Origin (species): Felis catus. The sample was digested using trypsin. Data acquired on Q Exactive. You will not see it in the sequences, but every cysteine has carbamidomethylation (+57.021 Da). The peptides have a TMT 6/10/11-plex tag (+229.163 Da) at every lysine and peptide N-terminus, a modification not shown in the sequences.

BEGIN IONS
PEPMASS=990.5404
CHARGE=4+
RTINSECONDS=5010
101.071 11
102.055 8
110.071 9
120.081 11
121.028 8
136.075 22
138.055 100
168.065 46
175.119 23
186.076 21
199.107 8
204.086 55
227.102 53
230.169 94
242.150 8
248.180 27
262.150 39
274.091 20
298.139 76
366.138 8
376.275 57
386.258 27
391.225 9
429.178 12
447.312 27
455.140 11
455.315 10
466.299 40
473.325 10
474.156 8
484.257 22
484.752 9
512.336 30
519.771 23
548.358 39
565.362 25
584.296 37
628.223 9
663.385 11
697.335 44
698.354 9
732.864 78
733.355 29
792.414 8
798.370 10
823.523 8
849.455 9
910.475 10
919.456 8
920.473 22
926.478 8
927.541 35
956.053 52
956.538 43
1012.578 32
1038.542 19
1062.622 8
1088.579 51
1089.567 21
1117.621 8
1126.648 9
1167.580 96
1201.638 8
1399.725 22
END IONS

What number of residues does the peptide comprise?
It has 32 residues.

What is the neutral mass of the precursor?
Multiplying (m/z − 1.00728) by 4 gives a neutral mass of 3958.132 Da.

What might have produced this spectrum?
VHVSEEGAEPEAMLQVLGPKPTLPAGAEDTAK (firm, 99%)

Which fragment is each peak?
1167.580 [b_9] | 230.169 [tag ion] | 732.864 [b_12²⁺] | 298.139 [AEP internal] | 376.275 [y_1] | 227.102 [EP internal] | 956.053 [y_15²⁺] | 1088.579 [y_9] | 697.335 [b_11²⁺] | 466.299 [b_2] | 548.358 [y_3] | 584.296 [b_9²⁺] | 927.541 [y_14²⁺] | 1012.578 [y_16²⁺] | 512.336 [GPK internal] | 447.312 [y_2] | 565.362 [b_3] | 519.771 [b_8²⁺] | 484.257 [b_7²⁺] | 920.473 [y_7] | 1038.542 [b_8] | 429.178 [PEAM internal] | 101.071 [imm Q] | 663.385 [y_4] | 798.370 [b_13²⁺] | 455.315 [PK internal] | 910.475 [b_6] | 849.455 [y_29⁴⁺] | 110.071 [imm H] | 391.225 [b_5²⁺] | 199.107 [PT internal] | 242.150 [LQ internal] | 102.055 [imm E]